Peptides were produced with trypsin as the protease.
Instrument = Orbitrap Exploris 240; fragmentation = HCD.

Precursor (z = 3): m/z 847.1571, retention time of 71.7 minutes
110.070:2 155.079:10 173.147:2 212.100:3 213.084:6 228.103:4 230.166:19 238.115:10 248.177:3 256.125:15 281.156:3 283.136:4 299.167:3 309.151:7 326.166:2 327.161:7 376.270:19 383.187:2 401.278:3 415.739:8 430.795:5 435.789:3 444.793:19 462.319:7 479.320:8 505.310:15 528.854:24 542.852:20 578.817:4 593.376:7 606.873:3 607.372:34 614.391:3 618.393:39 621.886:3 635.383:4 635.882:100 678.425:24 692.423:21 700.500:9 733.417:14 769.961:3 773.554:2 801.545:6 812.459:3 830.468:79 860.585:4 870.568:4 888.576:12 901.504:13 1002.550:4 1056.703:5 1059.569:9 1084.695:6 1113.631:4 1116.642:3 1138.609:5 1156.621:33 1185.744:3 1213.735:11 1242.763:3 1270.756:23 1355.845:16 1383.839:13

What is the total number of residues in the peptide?
It has 18 residues.

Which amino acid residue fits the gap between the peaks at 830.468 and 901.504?
The gap comes to 71.036. The residue that fits is alanine (A), residue mass 71.037.

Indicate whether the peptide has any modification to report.
Yes. Modification list: a TMT 6/10/11-plex tag on the N-terminus, a TMT 6/10/11-plex tag on K2 and a TMT 6/10/11-plex tag on K18.

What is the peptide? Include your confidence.
  [TMT6plex]-LK[TMT6plex]TSPVEGLPGTAPDLEK[TMT6plex] (99%)

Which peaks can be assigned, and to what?
155.079 [int. PG] | 213.084 [int. PD] | 230.166 [cleaved tag] | 238.115 [int. PGT-H2O] | 256.125 [int. PGT] | 326.166 [int. PVE] | 327.161 [int. PGTA] | 376.270 [y1] | 383.187 [int. PVEG] | 401.278 [b3(2+)] | 415.739 [y5(2+)] | 435.789 [b4-H2O(2+)] | 444.793 [b4(2+)] | 505.310 [y2] | 542.852 [b6(2+)] | 578.817 [y9(2+)] | 607.372 [b7(2+)] | 618.393 [y3] | 635.882 [b8(2+)] | 692.423 [b9(2+)] | 700.500 [b2] | 733.417 [y4] | 773.554 [a3] | 801.545 [b3] | 812.459 [y5-H2O] | 830.468 [y5] | 860.585 [a4] | 870.568 [b4-H2O] | 888.576 [b4] | 901.504 [y6] | 1002.550 [y7] | 1056.703 [a6] | 1059.569 [y8] | 1084.695 [b6] | 1138.609 [y9-H2O] | 1156.621 [y9] | 1185.744 [a7] | 1213.735 [b7] | 1242.763 [a8] | 1270.756 [b8] | 1355.845 [a9] | 1383.839 [b9]

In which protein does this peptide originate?
Plasma membrane calcium-transporting ATPase 2 (Atp2b2, Q9R0K7), residues 60 to 77.